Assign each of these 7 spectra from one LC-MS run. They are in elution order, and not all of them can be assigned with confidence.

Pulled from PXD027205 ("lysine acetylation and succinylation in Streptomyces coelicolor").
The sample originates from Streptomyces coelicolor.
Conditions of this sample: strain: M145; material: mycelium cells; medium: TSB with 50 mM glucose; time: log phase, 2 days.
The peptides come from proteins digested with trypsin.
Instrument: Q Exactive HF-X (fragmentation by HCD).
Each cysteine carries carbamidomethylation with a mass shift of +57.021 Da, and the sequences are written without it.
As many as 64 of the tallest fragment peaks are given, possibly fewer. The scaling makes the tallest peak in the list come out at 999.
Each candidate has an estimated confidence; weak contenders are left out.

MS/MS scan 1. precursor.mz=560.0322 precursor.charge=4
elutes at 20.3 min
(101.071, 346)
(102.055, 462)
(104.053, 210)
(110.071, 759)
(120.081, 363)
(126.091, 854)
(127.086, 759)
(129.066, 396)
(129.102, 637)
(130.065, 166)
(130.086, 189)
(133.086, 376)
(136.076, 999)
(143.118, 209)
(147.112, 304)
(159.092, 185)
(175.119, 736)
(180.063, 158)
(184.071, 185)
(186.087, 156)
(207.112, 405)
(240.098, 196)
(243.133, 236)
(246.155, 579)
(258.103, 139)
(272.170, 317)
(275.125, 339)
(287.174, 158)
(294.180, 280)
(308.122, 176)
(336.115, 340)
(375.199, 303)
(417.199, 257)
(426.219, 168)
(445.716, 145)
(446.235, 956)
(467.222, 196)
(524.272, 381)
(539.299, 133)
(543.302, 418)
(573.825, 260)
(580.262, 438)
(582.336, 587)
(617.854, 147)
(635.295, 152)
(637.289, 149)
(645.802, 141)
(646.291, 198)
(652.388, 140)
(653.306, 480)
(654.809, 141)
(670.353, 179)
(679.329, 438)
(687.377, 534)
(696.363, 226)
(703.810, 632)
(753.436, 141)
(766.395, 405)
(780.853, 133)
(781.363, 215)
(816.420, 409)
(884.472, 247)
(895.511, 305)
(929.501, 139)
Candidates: {"HHAAYVK[+43.0058]GANDTLEQLAEAR": "likely, 80%"}
Explained peaks: 101.07 is imm(Q), 102.06 is imm(E), 110.07 is imm(H), 136.08 is imm(Y), 175.12 is y(1), 246.16 is y(2), 275.13 is b(2), 375.20 is y(3), 417.20 is b(4), 445.72 is b(8)-NH3^2, 446.24 is y(4), 580.26 is b(5), 645.80 is b(12)-H2O^2, 646.29 is b(12)-NH3^2, 654.81 is b(12)^2, 670.35 is y(6)-NH3, 679.33 is b(6), 687.38 is y(6), 816.42 is y(7), 929.50 is y(8)

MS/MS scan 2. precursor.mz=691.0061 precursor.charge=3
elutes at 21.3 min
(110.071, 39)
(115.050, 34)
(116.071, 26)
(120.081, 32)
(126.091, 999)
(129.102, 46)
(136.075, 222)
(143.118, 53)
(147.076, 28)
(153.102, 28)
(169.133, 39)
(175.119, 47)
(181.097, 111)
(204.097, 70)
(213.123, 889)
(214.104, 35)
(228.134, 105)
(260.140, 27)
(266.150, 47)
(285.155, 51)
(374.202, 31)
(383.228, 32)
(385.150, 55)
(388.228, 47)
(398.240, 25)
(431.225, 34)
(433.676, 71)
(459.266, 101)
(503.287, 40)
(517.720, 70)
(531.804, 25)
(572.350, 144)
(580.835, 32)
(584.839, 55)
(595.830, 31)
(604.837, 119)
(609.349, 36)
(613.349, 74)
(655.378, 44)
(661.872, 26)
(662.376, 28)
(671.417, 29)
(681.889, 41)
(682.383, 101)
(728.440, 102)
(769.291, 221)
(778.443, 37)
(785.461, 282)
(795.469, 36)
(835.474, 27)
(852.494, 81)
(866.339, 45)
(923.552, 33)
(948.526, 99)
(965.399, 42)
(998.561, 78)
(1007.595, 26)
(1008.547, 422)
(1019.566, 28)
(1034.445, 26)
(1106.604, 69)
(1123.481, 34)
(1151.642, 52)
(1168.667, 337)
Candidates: {"K[+42.0106]AHDCDPVSAYGGVIAVNR": "near certain, 99%"}
PTMs: acetylation on K1
Bond coverage: 11 of 18
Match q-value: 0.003
Species: Streptomyces coelicolor
Order taken from the database: K1-D6, V8-S9, V17-N18
Explained peaks: 110.07 is imm(H), 126.09 is imm(K(ac)-NH3), 136.08 is imm(Y), 143.12 is a(1), 175.12 is y(1), 285.16 is int(AVN), 385.15 is b(6)^2, 388.23 is y(3), 398.24 is int(IAVN), 433.68 is b(7)^2, 459.27 is y(4), 517.72 is b(9)-H2O^2, 572.35 is y(5), 671.42 is y(6), 728.44 is y(7), 769.29 is b(6), 785.46 is y(8), 866.34 is b(7), 948.53 is y(9), 1019.57 is y(10), 1123.48 is b(10)

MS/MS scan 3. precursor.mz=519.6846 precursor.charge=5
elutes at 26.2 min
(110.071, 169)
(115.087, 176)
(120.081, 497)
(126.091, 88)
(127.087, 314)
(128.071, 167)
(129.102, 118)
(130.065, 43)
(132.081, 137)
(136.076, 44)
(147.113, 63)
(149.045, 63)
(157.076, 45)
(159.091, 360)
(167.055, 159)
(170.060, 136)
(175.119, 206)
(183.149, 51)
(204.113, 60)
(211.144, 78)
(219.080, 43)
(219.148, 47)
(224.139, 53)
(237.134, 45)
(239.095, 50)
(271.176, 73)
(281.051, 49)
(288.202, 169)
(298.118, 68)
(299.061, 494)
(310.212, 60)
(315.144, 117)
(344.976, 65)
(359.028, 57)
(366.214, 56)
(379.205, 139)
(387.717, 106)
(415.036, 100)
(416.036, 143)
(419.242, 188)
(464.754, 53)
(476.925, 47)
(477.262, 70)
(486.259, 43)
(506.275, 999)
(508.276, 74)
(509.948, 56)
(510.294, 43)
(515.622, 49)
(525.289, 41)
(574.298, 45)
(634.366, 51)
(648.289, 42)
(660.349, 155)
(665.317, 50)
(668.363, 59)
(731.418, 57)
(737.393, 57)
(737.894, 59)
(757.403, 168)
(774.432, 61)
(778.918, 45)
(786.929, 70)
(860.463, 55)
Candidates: {"WQVHNPHHK[+42.0106]PLVVFTPKSMLR at M+1": "toss-up, 60%", "WQVHNPHHKPLVVFTPK[+42.0106]SMLR at M+1": "long shot, 30%"}
These differ only in where the modification sits.
Species: Streptomyces coelicolor
Explained peaks, assuming the first: 110.07 is imm(H), 120.08 is imm(F), 126.09 is imm(K(ac)-NH3), 159.09 is imm(W), 175.12 is y(1), 183.15 is int(PL-CO), 211.14 is int(PL), 219.08 is int(SM), 237.13 is int(VH), 271.18 is y(2)-NH3, 288.20 is y(2), 298.12 is b(2)-NH3, 310.21 is int(PLV), 315.14 is b(2), 366.21 is y(6)^2, 419.24 is y(3), 506.28 is y(4), 634.37 is y(5), 648.29 is b(5)-NH3, 665.32 is b(5), 731.42 is y(6)

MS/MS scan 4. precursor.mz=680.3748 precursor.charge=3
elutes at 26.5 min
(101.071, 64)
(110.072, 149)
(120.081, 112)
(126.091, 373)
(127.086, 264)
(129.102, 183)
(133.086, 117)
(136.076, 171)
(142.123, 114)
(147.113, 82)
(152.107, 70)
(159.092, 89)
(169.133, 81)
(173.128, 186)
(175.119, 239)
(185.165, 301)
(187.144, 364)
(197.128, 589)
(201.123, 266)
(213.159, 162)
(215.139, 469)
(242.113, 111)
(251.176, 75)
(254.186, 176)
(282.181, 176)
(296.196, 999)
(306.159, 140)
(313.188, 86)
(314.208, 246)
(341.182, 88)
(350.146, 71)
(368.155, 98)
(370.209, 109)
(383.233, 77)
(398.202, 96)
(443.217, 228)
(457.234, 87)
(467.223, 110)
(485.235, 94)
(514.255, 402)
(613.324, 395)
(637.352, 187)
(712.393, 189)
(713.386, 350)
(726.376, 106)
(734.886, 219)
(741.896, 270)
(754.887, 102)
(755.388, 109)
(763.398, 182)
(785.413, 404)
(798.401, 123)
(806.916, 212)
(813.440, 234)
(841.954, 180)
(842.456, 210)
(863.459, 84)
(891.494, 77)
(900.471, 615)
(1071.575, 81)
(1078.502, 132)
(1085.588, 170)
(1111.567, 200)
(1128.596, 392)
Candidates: {"LTVLSGPSGVGK[+43.0058]STVVAHMR": "very likely, 90%"}
PTMs: carbamylation on K12
Bond coverage: 15 of 19
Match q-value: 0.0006
Species: Streptomyces coelicolor
Order taken from the database: L1-T2, P7-V10
Explained peaks: 110.07 is imm(H), 173.13 is int(TV-CO), 175.12 is y(1), 185.17 is int(VL-CO), 187.14 is a(2), 197.13 is b(2)-H2O, 201.12 is int(TV), 213.16 is int(VL), 215.14 is b(2), 242.11 is int(SGP), 296.20 is b(3)-H2O, 306.16 is y(2), 314.21 is b(3), 341.18 is int(PSGV), 398.20 is int(PSGVG), 443.22 is y(3), 514.26 is y(4), 613.32 is y(5), 712.39 is y(6), 726.38 is y(14)-NH3^2, 734.89 is y(14)^2, 754.89 is y(15)-NH3^2, 755.39 is y(15)-NH3^2 isotope, 763.40 is y(15)^2, 798.40 is y(16)-NH3^2, 806.92 is y(16)^2, 813.44 is y(7), 863.46 is y(17)^2, 900.47 is y(8), 1071.58 is y(9), 1111.57 is y(10)-NH3, 1128.60 is y(10)

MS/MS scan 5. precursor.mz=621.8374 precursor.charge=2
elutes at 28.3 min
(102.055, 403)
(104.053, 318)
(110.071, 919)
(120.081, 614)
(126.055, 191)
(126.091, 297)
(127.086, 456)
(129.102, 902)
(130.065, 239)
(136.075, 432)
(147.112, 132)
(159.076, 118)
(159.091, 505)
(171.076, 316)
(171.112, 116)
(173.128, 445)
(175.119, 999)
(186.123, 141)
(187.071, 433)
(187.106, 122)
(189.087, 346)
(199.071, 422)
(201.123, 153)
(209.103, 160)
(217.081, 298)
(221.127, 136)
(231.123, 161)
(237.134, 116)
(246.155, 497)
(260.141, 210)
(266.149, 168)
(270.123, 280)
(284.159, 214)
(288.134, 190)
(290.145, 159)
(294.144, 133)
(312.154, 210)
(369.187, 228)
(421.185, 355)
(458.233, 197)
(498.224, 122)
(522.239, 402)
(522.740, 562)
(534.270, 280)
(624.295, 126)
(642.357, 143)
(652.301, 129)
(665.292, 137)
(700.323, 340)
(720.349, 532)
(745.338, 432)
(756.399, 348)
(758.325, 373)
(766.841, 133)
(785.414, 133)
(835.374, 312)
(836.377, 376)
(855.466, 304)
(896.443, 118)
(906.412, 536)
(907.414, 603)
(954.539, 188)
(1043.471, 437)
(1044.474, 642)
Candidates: {"WTVVNALPDAR at M+1": "near certain, 99%"}
PTMs: none
Bond coverage: 7 of 10
Species: Streptomyces coelicolor
Order taken from the database: W1-T2, A6-L7, P8-D9
Explained peaks: 159.09 is imm(W), 175.12 is y(1), 246.16 is y(2), 260.14 is a(2), 270.12 is b(2)-H2O, 288.13 is b(2), 458.23 is y(4), 642.36 is y(6), 756.40 is y(7), 855.47 is y(8), 954.54 is y(9)

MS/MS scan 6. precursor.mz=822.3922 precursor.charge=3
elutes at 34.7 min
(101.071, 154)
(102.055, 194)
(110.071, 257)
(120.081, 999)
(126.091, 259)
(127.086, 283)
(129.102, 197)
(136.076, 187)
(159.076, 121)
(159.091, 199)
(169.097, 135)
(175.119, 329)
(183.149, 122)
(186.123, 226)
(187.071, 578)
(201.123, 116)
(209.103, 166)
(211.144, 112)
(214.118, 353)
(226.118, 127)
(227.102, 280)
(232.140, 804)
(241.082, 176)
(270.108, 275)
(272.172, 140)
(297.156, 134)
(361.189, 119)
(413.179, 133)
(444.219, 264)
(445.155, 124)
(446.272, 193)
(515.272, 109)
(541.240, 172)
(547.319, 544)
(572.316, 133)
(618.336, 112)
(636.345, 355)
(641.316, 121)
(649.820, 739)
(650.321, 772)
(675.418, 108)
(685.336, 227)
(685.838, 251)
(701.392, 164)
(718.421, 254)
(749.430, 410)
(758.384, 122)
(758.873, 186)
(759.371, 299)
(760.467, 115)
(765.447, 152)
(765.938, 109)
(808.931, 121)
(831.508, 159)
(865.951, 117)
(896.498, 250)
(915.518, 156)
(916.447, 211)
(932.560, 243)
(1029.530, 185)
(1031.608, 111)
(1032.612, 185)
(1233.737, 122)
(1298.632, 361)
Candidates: {"EEGEPEWQQGDTFTLK[+43.0058]TTLGR": "toss-up, 40%"}
Explained peaks: 101.07 is imm(Q), 102.06 is a(1), 120.08 is imm(F), 159.09 is imm(W), 175.12 is y(1), 232.14 is y(2), 241.08 is b(2)-H2O, 413.18 is int(PEW), 445.16 is b(4), 446.27 is y(4), 541.24 is int(PEWQ), 547.32 is y(5), 701.39 is y(6)-NH3, 718.42 is y(6), 831.51 is y(7), 915.52 is y(8)-NH3, 932.56 is y(8)

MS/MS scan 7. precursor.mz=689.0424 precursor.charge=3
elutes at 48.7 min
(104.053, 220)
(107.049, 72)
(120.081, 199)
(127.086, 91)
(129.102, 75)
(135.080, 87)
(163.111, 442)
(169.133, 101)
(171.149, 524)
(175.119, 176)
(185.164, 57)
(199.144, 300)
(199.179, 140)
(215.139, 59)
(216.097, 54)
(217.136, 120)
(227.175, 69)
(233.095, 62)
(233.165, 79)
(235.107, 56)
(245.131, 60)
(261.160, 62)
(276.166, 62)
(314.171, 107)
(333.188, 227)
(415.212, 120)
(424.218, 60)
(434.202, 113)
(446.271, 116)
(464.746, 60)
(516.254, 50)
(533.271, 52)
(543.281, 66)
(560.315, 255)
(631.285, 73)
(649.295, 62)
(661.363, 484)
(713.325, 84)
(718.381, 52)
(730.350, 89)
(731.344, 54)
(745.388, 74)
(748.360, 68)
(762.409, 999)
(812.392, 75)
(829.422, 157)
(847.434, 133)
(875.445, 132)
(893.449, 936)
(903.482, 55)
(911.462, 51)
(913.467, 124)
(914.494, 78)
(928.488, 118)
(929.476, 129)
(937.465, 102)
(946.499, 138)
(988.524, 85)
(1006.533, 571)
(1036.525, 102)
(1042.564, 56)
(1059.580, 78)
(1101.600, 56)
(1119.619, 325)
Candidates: {"VVDFK[+43.0058]NTVIIMTTNLGTR": "very likely, 90%"}
PTMs: carbamylation on K5
Bond coverage: 13 of 17
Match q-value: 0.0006
Species: Streptomyces coelicolor
Order taken from the database: F4-T7
Explained peaks: 104.05 is imm(M), 120.08 is imm(F), 171.15 is a(2), 175.12 is y(1), 199.14 is b(2), 199.18 is int(II-CO), 216.10 is int(NT), 217.14 is int(IM-CO), 227.18 is int(II), 233.10 is int(MT), 245.13 is int(IM), 276.17 is y(2), 314.17 is b(3), 333.19 is y(3), 415.21 is b(7)-H2O^2, 424.22 is b(7)^2, 434.20 is int(DFK[+43.0058]), 446.27 is y(4), 464.75 is b(8)-H2O^2, 533.27 is int(VDFK[+43.0058]), 560.32 is y(5), 661.36 is y(6), 745.39 is y(7)-NH3, 762.41 is y(7), 829.42 is b(7)-H2O, 847.43 is b(7), 875.45 is y(8)-H2O, 893.45 is y(8), 928.49 is b(8)-H2O, 929.48 is b(8)-NH3, 946.50 is b(8), 988.52 is y(9)-H2O, 1006.53 is y(9), 1042.56 is b(9)-NH3, 1059.58 is b(9), 1101.60 is y(10)-H2O, 1119.62 is y(10)